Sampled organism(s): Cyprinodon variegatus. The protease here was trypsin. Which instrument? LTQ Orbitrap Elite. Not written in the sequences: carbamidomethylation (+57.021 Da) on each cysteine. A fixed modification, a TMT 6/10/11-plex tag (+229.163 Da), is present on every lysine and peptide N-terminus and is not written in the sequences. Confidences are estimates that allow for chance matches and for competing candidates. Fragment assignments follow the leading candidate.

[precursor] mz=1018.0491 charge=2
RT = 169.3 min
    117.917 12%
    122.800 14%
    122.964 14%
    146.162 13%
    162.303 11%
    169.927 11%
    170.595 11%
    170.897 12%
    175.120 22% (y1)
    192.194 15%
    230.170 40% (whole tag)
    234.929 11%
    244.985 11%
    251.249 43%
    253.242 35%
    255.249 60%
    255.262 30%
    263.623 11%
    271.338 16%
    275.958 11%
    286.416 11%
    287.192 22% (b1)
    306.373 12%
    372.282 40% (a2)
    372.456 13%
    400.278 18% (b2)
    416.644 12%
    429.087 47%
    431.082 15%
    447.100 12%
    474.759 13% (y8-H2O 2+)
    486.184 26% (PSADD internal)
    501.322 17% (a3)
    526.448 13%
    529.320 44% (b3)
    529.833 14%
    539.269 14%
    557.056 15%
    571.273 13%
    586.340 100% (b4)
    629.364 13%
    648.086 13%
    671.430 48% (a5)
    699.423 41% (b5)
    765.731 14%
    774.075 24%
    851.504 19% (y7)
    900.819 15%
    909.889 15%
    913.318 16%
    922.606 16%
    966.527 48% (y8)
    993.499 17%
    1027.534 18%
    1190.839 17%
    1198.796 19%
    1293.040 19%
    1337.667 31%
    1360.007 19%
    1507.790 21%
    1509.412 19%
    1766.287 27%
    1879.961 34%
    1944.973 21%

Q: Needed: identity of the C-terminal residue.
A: The residue is arginine (R).

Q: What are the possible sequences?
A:
- GIEGIPSADDLISIYSR (very strong, 99%)

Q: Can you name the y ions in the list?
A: y1, y7 and y8.